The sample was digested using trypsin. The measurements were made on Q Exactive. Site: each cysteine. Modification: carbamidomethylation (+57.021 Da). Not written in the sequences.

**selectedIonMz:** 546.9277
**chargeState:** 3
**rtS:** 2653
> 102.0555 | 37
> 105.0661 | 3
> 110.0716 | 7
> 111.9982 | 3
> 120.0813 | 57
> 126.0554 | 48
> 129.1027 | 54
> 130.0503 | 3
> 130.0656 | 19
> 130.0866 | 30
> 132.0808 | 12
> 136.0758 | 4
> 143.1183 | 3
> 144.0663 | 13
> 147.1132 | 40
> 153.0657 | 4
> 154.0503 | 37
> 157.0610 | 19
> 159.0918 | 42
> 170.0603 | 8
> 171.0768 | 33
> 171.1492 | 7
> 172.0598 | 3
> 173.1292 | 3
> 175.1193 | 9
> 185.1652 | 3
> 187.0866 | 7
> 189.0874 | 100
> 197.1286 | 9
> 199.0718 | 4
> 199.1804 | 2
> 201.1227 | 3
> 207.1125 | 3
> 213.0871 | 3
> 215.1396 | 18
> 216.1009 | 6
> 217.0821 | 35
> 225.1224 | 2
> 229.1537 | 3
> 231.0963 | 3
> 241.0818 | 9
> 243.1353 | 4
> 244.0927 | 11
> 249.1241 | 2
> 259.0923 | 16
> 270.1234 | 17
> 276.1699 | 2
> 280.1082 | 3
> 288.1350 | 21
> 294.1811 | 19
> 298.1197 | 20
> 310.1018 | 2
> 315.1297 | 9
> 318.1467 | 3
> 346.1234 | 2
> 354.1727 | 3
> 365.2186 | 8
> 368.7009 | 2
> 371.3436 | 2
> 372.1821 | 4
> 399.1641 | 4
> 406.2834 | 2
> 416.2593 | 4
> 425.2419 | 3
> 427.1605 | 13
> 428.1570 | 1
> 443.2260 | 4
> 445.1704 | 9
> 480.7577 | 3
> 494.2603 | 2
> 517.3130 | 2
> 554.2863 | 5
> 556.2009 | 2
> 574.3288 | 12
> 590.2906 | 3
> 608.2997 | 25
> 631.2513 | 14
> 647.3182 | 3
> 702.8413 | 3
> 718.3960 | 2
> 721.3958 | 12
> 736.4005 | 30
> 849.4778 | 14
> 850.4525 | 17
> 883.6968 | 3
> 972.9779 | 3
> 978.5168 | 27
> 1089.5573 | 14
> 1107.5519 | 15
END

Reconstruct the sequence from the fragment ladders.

Converting the precursor at m/z 546.9277 (3+) to neutral mass gives 1637.761 Da.

y ladder, read from the C-terminal end, beginning with water plus a proton (19.018):
y1 147.1132: +128.0954 = K
y2 294.1811: +147.0679 = F
y3 365.2186: +71.0375 = A
y4 494.2603: +129.0417 = E
y5 608.2997: +114.0394 = N
y6 736.4005: +128.1008 = K
y7 849.4778: +113.0773 = L/I
y8 978.5168: +129.0390 = E
y9 1107.5519: +129.0351 = E
MH+ minus the last y ion: 531.22 = an unassigned stretch

b ladder, read from the N-terminal end, beginning with a proton (1.007):
b2 217.0821: +216.0748 = possibly D + T, or E + S (order not shown)
b3 346.1234: +129.0413 = E

Across the two ladders, b 346.1234 to the complement of y 1107.5519: 186.10 = W

So far the sequence reads (216.0748 Da)EWEELKNEAFK, with masses in place of the unread parts. Mass does not tell L from I, so L stands for either.

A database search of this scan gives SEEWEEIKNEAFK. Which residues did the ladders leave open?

216.0748 Da is SE, whose residues add up to 216.075.
Whole peptide: calculated 1637.757 Da, measured 1637.761.

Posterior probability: 99%
Peak identities: 102.0555 [imm E], 120.0813 [imm F], 129.1027 [y1-H2O], 130.0866 [y1-NH3], 147.1132 [y1], 159.0918 [imm W], 189.0874 [a2], 199.0718 [b2-H2O], 215.1396 [internal EI-CO], 217.0821 [b2], 225.1224 [internal EI-H2O], 231.0963 [internal EE-CO], 241.0818 [internal EE-H2O], 243.1353 [internal EI], 244.0927 [internal NE], 259.0923 [internal EE], 276.1699 [y2-H2O], 294.1811 [y2], 315.1297 [internal NEA], 346.1234 [b3], 365.2186 [y3], 368.7009 [y6^2], 425.2419 [y7^2], 427.1605 [internal EEW-H2O], 443.2260 [internal KNEA], 445.1704 [internal EEW], 480.7577 [y8-H2O^2], 494.2603 [y4], 554.2863 [y9^2], 590.2906 [y5-H2O], 608.2997 [y5], 647.3182 [y10^2], 702.8413 [y11-H2O^2], 718.3960 [y6-H2O], 736.4005 [y6], 849.4778 [y7], 978.5168 [y8], 1089.5573 [y9-H2O], 1107.5519 [y9]